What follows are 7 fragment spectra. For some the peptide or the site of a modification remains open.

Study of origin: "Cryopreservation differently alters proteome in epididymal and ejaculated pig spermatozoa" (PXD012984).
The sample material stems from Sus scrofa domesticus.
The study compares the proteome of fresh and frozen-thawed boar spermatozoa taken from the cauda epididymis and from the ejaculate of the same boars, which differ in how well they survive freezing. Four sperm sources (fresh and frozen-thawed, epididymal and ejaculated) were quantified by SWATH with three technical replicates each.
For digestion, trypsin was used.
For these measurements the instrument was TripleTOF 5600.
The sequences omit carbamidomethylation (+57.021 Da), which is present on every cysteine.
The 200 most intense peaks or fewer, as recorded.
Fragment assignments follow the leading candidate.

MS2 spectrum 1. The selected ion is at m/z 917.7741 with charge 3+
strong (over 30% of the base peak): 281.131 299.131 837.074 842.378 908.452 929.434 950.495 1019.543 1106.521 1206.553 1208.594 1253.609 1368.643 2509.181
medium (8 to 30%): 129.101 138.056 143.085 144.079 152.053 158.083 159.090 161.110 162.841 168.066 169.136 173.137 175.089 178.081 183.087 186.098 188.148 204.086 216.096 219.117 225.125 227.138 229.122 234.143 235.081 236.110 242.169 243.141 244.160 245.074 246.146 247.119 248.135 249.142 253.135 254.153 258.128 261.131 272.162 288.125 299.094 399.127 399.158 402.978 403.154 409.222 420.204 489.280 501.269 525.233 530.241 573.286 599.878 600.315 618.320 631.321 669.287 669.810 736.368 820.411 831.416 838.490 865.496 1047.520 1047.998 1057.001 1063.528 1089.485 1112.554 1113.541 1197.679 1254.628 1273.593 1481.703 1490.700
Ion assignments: 159.090 [imm W], 225.125 [b2-H2O], 489.280 [y4], 600.315 [y5-H2O], 618.320 [y5], 831.416 [y7], 1047.998 [y18-NH3²⁺], 1106.521 [y10], 1206.553 [y21²⁺], 1253.609 [y11], 1368.643 [y12], 1481.703 [y13], 2509.181 [y22]
Proposed sequence: IEPNSVSLEDWLDFSSTNVEKADR, probable, 90%
Mods: none
Theoretical neutral mass: 2750.3035 Da
Organism: Sus scrofa

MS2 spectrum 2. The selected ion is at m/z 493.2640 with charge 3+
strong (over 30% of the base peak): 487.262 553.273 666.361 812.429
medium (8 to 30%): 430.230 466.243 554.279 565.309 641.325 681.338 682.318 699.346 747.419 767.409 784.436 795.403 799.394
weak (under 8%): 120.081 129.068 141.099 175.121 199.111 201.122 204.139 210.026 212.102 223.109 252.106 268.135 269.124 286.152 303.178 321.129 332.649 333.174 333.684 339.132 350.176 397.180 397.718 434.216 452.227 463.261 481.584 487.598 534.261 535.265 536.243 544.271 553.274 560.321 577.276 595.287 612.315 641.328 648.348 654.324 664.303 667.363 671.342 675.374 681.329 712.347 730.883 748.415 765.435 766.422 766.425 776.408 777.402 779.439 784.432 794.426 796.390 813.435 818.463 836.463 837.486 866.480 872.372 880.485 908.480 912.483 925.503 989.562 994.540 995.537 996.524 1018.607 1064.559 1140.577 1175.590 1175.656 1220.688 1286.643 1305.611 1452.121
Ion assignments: 175.121 [y1], 201.122 [internal-SL], 268.135 [y4-H2O²⁺], 286.152 [y2-NH3], 303.178 [y2], 333.684 [y5²⁺], 350.176 [b6²⁺], 397.180 [b3-NH3], 397.718 [b7-H2O²⁺], 463.261 [b8²⁺], 466.243 [y3], 487.262 [precursor-H2O³⁺], 487.598 [precursor-H2O³⁺+i], 535.265 [y4-H2O], 536.243 [y4-NH3], 553.273 [y4], 554.279 [y4+i], 595.287 [b5-NH3], 612.315 [b5], 648.348 [y5-H2O], 666.361 [y5], 667.363 [y5+i], 675.374 [y11²⁺], 681.329 [b6-H2O], 682.318 [b6-NH3], 699.346 [b6], 779.439 [y6], 784.436 [a7], 794.426 [b7-H2O], 795.403 [b7-NH3], 812.429 [b7], 813.435 [b7+i], 866.480 [y7], 908.480 [b8-NH3], 925.503 [b8], 994.540 [b9-H2O], 995.537 [b9-H2O+i], 1064.559 [y9], 1175.590 [b10], 1220.688 [y10], 1286.643 [b11-NH3]
Proposed sequence: QERPTSLLSYQR, confident, 99%
Mods: none
Theoretical neutral mass: 1476.7685 Da
Organism: Sus scrofa

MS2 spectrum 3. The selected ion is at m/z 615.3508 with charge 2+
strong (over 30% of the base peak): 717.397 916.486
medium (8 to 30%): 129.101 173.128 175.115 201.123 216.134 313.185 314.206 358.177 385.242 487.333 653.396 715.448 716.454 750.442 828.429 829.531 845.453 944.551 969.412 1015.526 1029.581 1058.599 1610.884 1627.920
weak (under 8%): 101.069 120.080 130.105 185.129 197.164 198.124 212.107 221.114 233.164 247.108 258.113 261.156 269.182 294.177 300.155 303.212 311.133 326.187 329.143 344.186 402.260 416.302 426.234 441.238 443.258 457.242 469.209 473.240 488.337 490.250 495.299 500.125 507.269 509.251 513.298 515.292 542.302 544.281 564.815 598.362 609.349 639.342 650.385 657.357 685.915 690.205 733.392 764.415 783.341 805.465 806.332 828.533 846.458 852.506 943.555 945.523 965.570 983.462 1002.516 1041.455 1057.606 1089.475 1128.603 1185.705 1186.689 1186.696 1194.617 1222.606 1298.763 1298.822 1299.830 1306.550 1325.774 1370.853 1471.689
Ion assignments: 129.101 [y1-H2O], 130.105 [y1-H2O+i], 173.128 [a2], 201.123 [b2], 261.156 [y2], 313.185 [internal-LAQ], 314.206 [b3], 358.177 [internal-PIM[Oxidation]], 385.242 [b4], 443.258 [y4-CH4SO], 495.299 [b5-H2O], 507.269 [y4], 513.298 [b5], 515.292 [y9²⁺], 653.396 [y6-CH4SO], 717.397 [y6], 828.429 [y7-NH3], 845.453 [y7], 846.458 [y7+i], 916.486 [y8], 965.570 [y9-CH4SO], 1029.581 [y9]
Proposed sequence: SLLAQPIM[Oxidation]VNK, confident, 99%
Mods: oxidation on M8
Theoretical neutral mass: 1228.6849 Da

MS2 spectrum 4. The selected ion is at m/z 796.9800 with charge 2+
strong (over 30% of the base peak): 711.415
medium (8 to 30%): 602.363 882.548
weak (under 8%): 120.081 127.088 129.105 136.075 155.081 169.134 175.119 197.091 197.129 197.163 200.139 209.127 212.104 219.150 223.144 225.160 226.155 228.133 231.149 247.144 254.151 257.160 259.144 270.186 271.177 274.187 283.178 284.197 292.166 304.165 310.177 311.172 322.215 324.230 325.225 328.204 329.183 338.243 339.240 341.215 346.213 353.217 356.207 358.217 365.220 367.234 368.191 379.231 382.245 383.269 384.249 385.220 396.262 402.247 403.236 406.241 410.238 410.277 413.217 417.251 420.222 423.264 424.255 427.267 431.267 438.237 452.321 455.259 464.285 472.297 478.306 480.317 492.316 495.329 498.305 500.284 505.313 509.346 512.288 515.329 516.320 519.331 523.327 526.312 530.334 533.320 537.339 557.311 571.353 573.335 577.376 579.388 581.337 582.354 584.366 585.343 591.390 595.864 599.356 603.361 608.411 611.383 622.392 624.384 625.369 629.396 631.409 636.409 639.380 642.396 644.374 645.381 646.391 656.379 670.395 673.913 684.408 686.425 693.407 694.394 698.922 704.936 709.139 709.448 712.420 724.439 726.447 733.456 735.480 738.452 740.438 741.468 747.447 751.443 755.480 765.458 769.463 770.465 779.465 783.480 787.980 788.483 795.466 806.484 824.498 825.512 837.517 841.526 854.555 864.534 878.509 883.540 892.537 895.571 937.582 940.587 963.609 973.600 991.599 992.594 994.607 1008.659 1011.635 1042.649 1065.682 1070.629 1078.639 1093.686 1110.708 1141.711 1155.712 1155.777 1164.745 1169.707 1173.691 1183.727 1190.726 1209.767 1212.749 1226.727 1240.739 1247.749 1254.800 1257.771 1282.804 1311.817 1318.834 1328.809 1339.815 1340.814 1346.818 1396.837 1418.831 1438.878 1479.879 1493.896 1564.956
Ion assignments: 175.119 [y1], 200.139 [internal-AK], 228.133 [internal-VAG], 271.177 [y2-NH3], 356.207 [b8²⁺], 385.220 [y3-H2O], 403.236 [y3], 410.238 [b4-NH3], 427.267 [b4], 500.284 [y4], 595.864 [b12²⁺], 644.374 [b13-H2O²⁺], 693.407 [b8-H2O], 694.394 [b8-NH3], 704.936 [y13²⁺], 711.415 [b8], 712.420 [b8+i], 740.438 [y14²⁺], 751.443 [y6-H2O], 769.463 [y6], 770.465 [y6+i], 787.980 [precursor-H2O²⁺], 788.483 [precursor-H2O²⁺+i], 806.484 [b9-H2O], 824.498 [b9], 864.534 [y7-H2O], 882.548 [y7], 1065.682 [a11], 1093.686 [b11], 1173.691 [b12-NH3], 1190.726 [b12], 1418.831 [b14], 1479.879 [y14]
Proposed sequence: IAKNVAGGIRLPDLR, unlikely, 30%; else LPEIKEIVPLERR selected as M+1, unlikely, 10%
The evidence is split between these peptides.

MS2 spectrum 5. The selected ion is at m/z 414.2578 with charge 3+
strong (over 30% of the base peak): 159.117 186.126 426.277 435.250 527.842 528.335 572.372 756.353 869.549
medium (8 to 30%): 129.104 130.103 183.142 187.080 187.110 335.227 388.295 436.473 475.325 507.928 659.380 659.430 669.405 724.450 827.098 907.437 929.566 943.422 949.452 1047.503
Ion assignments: 129.104 [y1-H2O], 159.117 [a2], 186.126 [internal-GK], 187.110 [b2], 388.295 [y3], 426.277 [y8-H2O²⁺], 475.325 [y4], 527.842 [y10²⁺], 572.372 [y5], 669.405 [b7], 869.549 [y8]
Proposed sequence: SVGKPLSPSIKK, probable, 90%
Mods: none
Theoretical neutral mass: 1239.7551 Da

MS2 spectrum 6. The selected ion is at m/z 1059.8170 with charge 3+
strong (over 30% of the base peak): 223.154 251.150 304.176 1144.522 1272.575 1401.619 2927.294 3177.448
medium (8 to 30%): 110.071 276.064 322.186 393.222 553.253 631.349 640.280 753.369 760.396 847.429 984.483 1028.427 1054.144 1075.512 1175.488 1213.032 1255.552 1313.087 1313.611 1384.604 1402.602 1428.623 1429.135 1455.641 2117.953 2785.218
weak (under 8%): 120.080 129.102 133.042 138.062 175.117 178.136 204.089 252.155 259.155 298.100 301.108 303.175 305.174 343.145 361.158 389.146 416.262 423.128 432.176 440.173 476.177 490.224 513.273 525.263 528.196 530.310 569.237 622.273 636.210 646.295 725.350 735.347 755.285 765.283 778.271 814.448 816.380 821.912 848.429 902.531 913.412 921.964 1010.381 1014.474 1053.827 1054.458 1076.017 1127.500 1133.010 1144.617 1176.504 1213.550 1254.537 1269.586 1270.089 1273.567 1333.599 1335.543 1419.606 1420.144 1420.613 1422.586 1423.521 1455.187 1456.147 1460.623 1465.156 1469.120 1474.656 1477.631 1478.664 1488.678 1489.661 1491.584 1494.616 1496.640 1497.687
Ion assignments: 110.071 [imm H], 120.080 [imm F], 133.042 [imm C(cam)], 175.117 [y1], 223.154 [a2], 251.150 [b2], 252.155 [b2+i], 276.064 [internal-CD], 303.175 [y2], 304.176 [b3-H2O], 322.186 [b3], 389.146 [internal-LCD], 393.222 [b4], 416.262 [y3], 513.273 [y4-NH3], 525.263 [a5], 530.310 [y4], 553.253 [b5], 622.273 [b6-H2O], 631.349 [y5], 640.280 [b6], 735.347 [b7-H2O], 753.369 [b7], 760.396 [y6], 821.912 [y13²⁺], 847.429 [y7], 848.429 [y7+i], 913.412 [b8], 921.964 [y15²⁺], 984.483 [y8], 1028.427 [b9], 1053.827 [precursor-H2O³⁺], 1054.144 [precursor-NH3³⁺], 1075.512 [y17²⁺], 1076.017 [y17²⁺+i], 1127.500 [y9-NH3], 1133.010 [y18²⁺], 1144.522 [y9], 1175.488 [b10], 1213.032 [y19²⁺], 1255.552 [y10-NH3], 1269.586 [y20²⁺], 1270.089 [y20²⁺+i], 1272.575 [y10], 1273.567 [y10+i], 1313.087 [y21²⁺], 1335.543 [b11], 1384.604 [y11-NH3], 1401.619 [y11], 1419.606 [y23-H2O²⁺], 1420.144 [y23-NH3²⁺], 1422.586 [b12], 1428.623 [y23²⁺], 1429.135 [y23²⁺+i], 1455.641 [y24-NH3²⁺], 1456.147 [y24-NH3²⁺+i], 1497.687 [y12-NH3], 2785.218 [y22], 2927.294 [y24], 3177.448 [precursor]
Proposed sequence: HLAACSLCDFCSLKLEQCHSETNLQR, confident, 99%
Mods: only the fixed ones
Theoretical neutral mass: 3176.4260 Da

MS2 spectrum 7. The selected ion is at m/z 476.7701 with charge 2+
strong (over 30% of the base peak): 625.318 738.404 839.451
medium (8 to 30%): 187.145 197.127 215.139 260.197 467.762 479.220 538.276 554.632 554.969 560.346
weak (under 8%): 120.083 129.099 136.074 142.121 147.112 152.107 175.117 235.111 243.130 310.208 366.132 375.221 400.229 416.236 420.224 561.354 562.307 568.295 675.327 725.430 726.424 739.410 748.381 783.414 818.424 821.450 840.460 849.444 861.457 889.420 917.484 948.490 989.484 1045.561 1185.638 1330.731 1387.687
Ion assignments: 136.074 [imm Y], 147.112 [y1], 187.145 [a2], 197.127 [b2-H2O], 215.139 [b2], 260.197 [y2], 310.208 [b3-H2O], 366.132 [internal-SYD], 375.221 [y3], 420.224 [y7²⁺], 467.762 [precursor-H2O²⁺], 625.318 [y5], 675.327 [b6-H2O], 738.404 [y6], 739.410 [y6+i], 821.450 [y7-H2O], 839.451 [y7], 840.460 [y7+i]
Proposed sequence: LTLSYDLK, confident, 99%
Mods: none
Theoretical neutral mass: 951.5277 Da